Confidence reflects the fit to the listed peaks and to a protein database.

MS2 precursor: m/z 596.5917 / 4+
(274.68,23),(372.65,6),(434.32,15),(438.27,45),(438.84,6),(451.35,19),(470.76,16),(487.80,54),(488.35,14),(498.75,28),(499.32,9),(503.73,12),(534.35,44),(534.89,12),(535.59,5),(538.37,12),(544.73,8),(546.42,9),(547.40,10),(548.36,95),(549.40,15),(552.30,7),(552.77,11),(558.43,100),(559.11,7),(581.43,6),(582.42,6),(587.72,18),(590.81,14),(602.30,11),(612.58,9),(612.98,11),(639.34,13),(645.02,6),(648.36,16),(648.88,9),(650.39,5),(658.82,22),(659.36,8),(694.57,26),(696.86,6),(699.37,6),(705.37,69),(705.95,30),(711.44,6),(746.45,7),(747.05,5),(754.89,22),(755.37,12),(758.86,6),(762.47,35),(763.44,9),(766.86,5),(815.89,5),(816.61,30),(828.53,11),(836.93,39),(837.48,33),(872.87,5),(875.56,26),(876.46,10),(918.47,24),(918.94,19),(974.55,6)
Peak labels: 274.68 y2++ | 434.32 y1-NH3 or y4++ | 451.35 y1 | 470.76 y9+++ | 534.35 y6++ | 544.73 b7++ | 546.42 b2 | 548.36 y2 | 549.40 y2 13C | 590.81 y7++ | 602.30 b8++ | 648.36 y8++ | 658.82 b9++ | 694.57 b10++ | 705.37 y9++ | 711.44 y3 | 754.89 y10++ | 758.86 b11++ | 762.47 b4 | 763.44 b4 13C | 836.93 b12++ | 875.56 b5 | 876.46 b5 13C | 918.47 b13++ | 974.55 b6
Call: [+304.2071]-QLSEIVNDLAERYPK[+304.2071] (0.99)
Elemental formula: C94[13C]14H177N23[15N]4O32
Mass error: -1.1 ppm
From protein: DNA-directed RNA polymerase subunit beta' (rpoC, A0ABY3WDV2)
Position in protein: 692-706
Observed mass: 2382.338 Da
Residues the ladder does not order: Q1-L2, S3-E4

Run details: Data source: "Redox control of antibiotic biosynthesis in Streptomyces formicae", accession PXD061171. Source organism: Streptomyces formicae. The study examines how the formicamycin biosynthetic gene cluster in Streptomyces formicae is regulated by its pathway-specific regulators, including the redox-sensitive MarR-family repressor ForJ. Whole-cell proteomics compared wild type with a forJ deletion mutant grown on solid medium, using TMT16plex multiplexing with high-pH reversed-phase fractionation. Conditions of this sample: material: whole-cell biomass; medium: SFM agar; time: 5 days growth. For digestion, trypsin was used. The mass spectrometer used was Orbitrap Eclipse, with CID as the fragmentation method. The fragment scans are low resolution (about ±0.5 m/z).